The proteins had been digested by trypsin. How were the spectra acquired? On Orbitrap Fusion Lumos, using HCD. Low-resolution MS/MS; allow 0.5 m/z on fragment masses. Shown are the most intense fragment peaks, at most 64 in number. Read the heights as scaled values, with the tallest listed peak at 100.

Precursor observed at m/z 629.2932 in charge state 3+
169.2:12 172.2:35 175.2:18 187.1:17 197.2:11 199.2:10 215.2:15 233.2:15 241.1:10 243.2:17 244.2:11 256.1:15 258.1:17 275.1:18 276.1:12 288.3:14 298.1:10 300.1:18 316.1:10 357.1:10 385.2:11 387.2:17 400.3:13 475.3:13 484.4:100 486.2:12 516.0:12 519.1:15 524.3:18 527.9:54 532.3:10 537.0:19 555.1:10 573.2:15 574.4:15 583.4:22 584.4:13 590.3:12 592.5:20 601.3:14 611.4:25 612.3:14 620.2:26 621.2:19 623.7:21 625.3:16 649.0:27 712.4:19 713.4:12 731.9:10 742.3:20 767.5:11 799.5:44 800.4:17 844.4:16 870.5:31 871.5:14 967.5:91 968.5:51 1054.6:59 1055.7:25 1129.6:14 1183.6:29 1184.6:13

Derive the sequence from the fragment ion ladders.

The uncharged mass of the precursor at m/z 629.2932 (3+) is 1884.858 Da.

Starting from water plus a proton (19.018), the y series reads from the C-terminus:
y1 175.2: +156.2 = R
y2 288.3: +113.1 = L/I
y3 387.2: +98.9 = V
y4 524.3: +137.1 = H
y5 625.3: +101.0 = T
y6 712.4: +87.1 = S
y7 799.5: +87.1 = S
y8 870.5: +71.0 = A
y9 967.5: +97.0 = P
y10 1054.6: +87.1 = S
y11 1183.6: +129.0 = E
Interval from the last y ion to the full peptide (MH+): 702.3 = a stretch that the mass alone does not identify

b ladder (N-terminus first), start = proton (1.007):
b2 172.2: +171.2 = a gap consistent with G + N
b3 275.1: +102.9 = C
b 590.3: +315.2 = a gap consistent with E + W

b 590.3 plus y 1183.6 differs from the neutral mass plus two protons by 113.0 = L/I

That gives [171.2 Da]C[315.2 Da]LESPASSTHVLR; these steps do not settle the rest. Any L could be I.

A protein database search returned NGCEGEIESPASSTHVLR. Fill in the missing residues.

NG weighs 171.064, for the gap of 171.2.
EGE weighs 315.107, for the gap of 315.2.
Its calculated mass is 1884.864 Da, and the precursor gives 1884.858.

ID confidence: 0.99
Annotation: y9²⁺ 484.4, y9 967.5, y10 1054.6, y10²⁺ 527.9, y9+i 968.5, y7 799.5, b2 172.2, y8 870.5, y11 1183.6, y12²⁺ 649.0, y10+i 1055.7, y11²⁺ 592.5, y6 712.4, b3 275.1, y4 524.3, y1 175.2, y7+i 800.4, y3 387.2, y5 625.3, b6-NH3 573.2, y2 288.3, y8+i 871.5, y7²⁺ 400.3, y11+i 1184.6, b6 590.3